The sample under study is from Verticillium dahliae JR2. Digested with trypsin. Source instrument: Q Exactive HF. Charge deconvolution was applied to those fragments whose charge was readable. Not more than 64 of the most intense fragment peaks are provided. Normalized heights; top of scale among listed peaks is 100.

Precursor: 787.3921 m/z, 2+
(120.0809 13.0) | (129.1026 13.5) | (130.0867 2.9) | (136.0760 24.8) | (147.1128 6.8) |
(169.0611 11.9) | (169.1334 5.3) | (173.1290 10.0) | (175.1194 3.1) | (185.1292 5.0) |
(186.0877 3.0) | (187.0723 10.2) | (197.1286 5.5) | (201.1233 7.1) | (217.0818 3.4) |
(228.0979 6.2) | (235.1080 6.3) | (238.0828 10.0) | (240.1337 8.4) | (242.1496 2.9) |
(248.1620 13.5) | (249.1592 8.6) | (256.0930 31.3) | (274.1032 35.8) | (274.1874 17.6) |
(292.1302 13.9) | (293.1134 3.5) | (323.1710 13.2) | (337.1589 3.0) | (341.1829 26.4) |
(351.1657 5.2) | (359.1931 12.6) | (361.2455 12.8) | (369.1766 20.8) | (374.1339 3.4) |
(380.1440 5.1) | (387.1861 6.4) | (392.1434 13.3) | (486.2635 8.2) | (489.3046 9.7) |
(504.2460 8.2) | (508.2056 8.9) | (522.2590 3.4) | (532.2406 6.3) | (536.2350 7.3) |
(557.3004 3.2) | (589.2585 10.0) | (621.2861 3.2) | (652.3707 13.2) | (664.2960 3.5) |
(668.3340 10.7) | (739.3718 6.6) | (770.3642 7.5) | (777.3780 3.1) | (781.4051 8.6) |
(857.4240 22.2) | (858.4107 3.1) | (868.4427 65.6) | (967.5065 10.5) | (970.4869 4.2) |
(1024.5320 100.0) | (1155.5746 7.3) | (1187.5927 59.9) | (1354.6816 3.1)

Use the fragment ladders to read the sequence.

Converting the precursor at m/z 787.3921 (2+) to neutral mass gives 1572.770 Da.

y series, C-terminal residue first, counted from water plus a proton (19.018):
y1 147.1128: +128.0950 = K
y2 248.1620: +101.0492 = T
y3 361.2455: +113.0835 = L/I
y4 489.3046: +128.0591 = Q
y5 652.3707: +163.0661 = Y
y6 781.4051: +129.0344 = E
y7 868.4427: +87.0376 = S
y8 967.5065: +99.0638 = V
y9 1024.5320: +57.0255 = G
y10 1187.5927: +163.0607 = Y
Step from the final y ion to the whole peptide (MH+): 386.18 = a gap (residues unknown)

The b series goes from the N-terminus, and its starting value is a proton (1.007):
b 187.0723: +186.0650 = tentatively W, or A + D, or E + G, order unknown
b 274.1032: +87.0309 = S
b 387.1861: +113.0829 = L/I

Putting the steps together: [186.0650 Da]SLYGVSEYQLTK. This is not a full sequence. Any L could be I.

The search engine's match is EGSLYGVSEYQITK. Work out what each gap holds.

EG weighs 186.064, for the gap of 186.0650.
Whole peptide: calculated 1572.767 Da, measured 1572.770.

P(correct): 99%
Annotation: 129.1026 (y1-H2O); 130.0867 (y1-NH3); 136.0760 (Y immonium); 147.1128 (y1); 169.0611 (b2-H2O); 173.1290 (int(SL-CO)); 187.0723 (b2); 201.1233 (int(SL)); 217.0818 (int(SE)); 242.1496 (int(QI)); 248.1620 (y2); 256.0930 (b3-H2O); 274.1032 (b3); 292.1302 (int(YQ)); 293.1134 (int(EY)); 359.1931 (a4); 361.2455 (y3); 369.1766 (b4-H2O); 380.1440 (int(SEY)); 387.1861 (b4); 489.3046 (y4); 508.2056 (int(SEYQ)); 532.2406 (b5-H2O); 589.2585 (b6-H2O); 652.3707 (y5); 781.4051 (y6); 868.4427 (y7); 967.5065 (y8); 1024.5320 (y9); 1187.5927 (y10)